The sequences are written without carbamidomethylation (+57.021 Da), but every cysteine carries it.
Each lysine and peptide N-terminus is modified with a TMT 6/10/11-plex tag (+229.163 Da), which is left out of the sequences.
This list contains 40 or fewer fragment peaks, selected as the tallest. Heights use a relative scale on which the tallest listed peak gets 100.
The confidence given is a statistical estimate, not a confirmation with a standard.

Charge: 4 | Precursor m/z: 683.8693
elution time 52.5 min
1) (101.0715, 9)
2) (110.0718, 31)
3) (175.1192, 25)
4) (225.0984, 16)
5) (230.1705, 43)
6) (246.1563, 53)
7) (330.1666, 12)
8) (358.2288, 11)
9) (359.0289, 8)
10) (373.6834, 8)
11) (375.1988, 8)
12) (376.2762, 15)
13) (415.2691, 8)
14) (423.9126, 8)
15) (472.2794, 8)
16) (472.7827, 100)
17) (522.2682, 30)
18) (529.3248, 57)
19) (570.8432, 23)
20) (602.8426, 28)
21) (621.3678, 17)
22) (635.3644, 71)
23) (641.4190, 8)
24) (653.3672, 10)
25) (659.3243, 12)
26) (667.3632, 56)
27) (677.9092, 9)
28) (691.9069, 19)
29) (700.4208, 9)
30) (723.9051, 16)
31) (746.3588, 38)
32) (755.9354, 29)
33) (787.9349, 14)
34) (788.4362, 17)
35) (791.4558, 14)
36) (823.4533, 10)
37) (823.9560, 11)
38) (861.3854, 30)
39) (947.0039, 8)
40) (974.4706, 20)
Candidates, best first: {"QNKDLM[+15.9949]ELQALIDSHFEAR": 0.99}
Formula: C113[13C]8H196N30[15N]2O37S
Monoisotopic mass: 2731.4369 Da
Precursor mass error: +4.1 ppm
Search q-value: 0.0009
Protein match: Troponin T, fast skeletal muscle (Tnnt3, Q9QZ47)
Taxon: Mus musculus
Stretches of unproven order: N2-K3
Fragment matches: 472.7827 is b4²⁺, 529.3248 is b5²⁺, 667.3632 is b7²⁺, 246.1563 is y2, 230.1705 is tag ion, 746.3588 is y6, 110.0718 is imm. H, 861.3854 is y7, 522.2682 is y4, 602.8426 is b6²⁺, 175.1192 is y1, 974.4706 is y8, 788.4362 is b9²⁺ isotope, 225.0984 is internal SH, 723.9051 is b8²⁺, 787.9349 is b9²⁺, 330.1666 is y5²⁺, 659.3243 is y5, 823.9560 is b10²⁺ isotope, 358.2288 is b1, 823.4533 is b10²⁺, 101.0715 is imm. Q, 700.4208 is internal NKDL, 375.1988 is y3, 373.6834 is y6²⁺, 415.2691 is b3²⁺

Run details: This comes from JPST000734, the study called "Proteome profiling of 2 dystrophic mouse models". Taxonomy: Mus musculus. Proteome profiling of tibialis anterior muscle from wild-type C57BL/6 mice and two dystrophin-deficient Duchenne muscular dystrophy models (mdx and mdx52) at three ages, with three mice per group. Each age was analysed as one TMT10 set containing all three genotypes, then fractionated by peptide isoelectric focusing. Sample details: strain: C57BL/6 background; material: tibialis anterior muscle; health: mixed: healthy and Duchenne muscular dystrophy models; time: 80 weeks of age; multiplexed genotypes: wild type, mdx, mdx52 (3 mice each); fraction: IEF fraction 62. The protein sample was treated with trypsin for digestion. Instrument and fragmentation method: Q Exactive, HCD.